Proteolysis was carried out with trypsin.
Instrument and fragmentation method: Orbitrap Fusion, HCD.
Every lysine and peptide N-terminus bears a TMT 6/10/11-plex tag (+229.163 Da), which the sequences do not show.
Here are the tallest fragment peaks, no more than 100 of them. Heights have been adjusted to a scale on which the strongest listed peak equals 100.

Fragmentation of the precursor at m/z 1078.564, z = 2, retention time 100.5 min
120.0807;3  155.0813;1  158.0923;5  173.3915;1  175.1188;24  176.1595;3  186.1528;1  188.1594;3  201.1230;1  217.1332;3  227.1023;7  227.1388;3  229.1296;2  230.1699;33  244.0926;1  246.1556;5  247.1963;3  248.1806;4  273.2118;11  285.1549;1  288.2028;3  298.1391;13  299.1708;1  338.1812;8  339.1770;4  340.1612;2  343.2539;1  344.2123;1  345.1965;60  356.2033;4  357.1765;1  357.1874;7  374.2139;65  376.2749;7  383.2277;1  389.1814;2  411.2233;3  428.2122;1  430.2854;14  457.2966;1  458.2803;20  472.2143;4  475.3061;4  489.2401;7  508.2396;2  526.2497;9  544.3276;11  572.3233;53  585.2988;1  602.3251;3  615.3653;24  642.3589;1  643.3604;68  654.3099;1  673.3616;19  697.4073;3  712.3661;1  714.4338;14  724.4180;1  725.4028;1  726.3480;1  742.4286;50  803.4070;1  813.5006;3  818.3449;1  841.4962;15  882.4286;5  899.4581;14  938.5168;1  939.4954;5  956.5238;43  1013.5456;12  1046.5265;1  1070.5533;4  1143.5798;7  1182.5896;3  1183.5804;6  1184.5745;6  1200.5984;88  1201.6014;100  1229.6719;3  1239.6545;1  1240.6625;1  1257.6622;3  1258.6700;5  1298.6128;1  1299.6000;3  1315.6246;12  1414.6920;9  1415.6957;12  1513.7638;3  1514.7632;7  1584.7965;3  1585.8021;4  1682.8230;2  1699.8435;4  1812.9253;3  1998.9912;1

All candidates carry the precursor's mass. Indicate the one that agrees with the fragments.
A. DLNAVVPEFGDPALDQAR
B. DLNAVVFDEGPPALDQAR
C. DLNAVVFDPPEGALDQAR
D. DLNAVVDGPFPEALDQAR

D, which is DLNAVVDGPFPEALDQAR.

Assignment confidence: 0.99
Fragment ions:
- 1201.6014: y11 iso1
- 1200.5984: y11
- 643.3604: b4
- 374.2139: y3
- 345.1965: b1
- 572.3233: b3
- 742.4286: b5
- 956.5238: b7
- 230.1699: cleaved tag
- 615.3653: a4
- 175.1188: y1
- 458.2803: b2
- 673.3616: y6
- 841.4962: b6
- 714.4338: a5
- 430.2854: a2
- 899.4581: y8
- 298.1391: internal-PEA
- 1415.6957: y13 iso1
- 1013.5456: b8
- 1315.6246: y12
- 544.3276: a3
- 1414.6920: y13
- 526.2497: internal-PEALD
- 1143.5798: y10
- 357.1874: y3-NH3
- 489.2401: y4
- 227.1023: internal-PE
- 1184.5745: y11-NH3 iso1
- 1183.5804: y11-NH3
- 158.0923: y1-NH3
- 246.1556: y2
- 882.4286: y8-NH3
- 939.4954: b7-NH3
- 1585.8021: y15 iso1
- 472.2143: y4-NH3
- 356.2033: y3-H2O
- 602.3251: y5
- 1257.6622: b10
- 1584.7965: y15
- 1513.7638: y14
- 1182.5896: y11-H2O
- 1229.6719: a10
- 411.2233: internal-PEAL
- 813.5006: a6
- 120.0807: imm. F
- 229.1296: y2-NH3
- 725.4028: b5-NH3
- 244.0926: internal-DQ
- 285.1549: internal-NAV
- 1046.5265: y9
- 299.1708: internal-LNA
- 1240.6625: b10-H2O iso1
- 428.2122: internal-ALDQ
- 585.2988: y5-NH3
- 1239.6545: b10-H2O
- 357.1765: internal-LDQ
- 155.0813: internal-GP
- 938.5168: b7-H2O
- 724.4180: b5-H2O
- 654.3099: internal-PEALDQ